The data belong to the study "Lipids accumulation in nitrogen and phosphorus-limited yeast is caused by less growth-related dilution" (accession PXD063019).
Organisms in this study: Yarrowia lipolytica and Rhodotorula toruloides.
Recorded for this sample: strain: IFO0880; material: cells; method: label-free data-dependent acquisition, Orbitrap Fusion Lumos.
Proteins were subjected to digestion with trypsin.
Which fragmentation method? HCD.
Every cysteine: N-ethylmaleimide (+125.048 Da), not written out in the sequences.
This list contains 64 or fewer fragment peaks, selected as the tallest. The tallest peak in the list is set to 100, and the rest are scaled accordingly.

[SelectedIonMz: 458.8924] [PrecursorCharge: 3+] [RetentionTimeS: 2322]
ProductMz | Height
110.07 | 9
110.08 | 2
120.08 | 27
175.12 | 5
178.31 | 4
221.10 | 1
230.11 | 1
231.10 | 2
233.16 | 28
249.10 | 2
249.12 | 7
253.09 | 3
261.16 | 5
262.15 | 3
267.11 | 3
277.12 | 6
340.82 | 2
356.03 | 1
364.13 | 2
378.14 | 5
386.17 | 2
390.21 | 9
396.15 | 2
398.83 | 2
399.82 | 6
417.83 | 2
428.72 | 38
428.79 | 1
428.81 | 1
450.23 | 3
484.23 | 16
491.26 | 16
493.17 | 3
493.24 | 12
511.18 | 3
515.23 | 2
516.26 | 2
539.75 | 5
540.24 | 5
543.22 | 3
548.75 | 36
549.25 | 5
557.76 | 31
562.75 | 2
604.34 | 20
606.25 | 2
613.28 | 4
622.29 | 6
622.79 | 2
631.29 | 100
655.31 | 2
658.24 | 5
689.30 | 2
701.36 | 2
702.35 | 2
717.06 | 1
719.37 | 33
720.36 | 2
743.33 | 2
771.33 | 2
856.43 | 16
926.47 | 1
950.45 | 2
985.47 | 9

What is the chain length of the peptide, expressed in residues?
Length: 11 residues.

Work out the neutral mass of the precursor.
1373.655 Da, where the mass equals 3 times (m/z − 1.00728).

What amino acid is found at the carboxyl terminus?
That is arginine (R).

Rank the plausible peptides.
LFEEHDLTQSR
ID confidence: 0.99

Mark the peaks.
631.29 is y10(2+) | 428.72 is y7(2+) | 548.75 is b9-NH3(2+) | 719.37 is y6 | 557.76 is y9(2+) | 233.16 is a2 | 120.08 is F immonium | 604.34 is y5 | 491.26 is y4 | 484.23 is b8-H2O(2+) | 856.43 is y7 | 493.24 is b8(2+) | 110.07 is H immonium | 985.47 is b8 | 249.12 is FE-CO internal | 277.12 is FE internal | 622.29 is y10-H2O(2+) | 261.16 is b2 | 175.12 is y1 | 549.25 is y9-NH3(2+) | 378.14 is EEH-H2O internal | 267.11 is EH internal | 253.09 is HD internal | 262.15 is y2 | 511.18 is EEHD internal | 543.22 is FEEH internal | 386.17 is b6(2+) | 771.33 is b6 | 249.10 is EH-H2O internal | 396.15 is EEH internal | 701.36 is y6-H2O | 622.79 is y10-NH3(2+) | 702.35 is y6-NH3 | 230.11 is TQ internal

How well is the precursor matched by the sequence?
By calculation the m/z is 458.8931, which means an error of -1.6 ppm.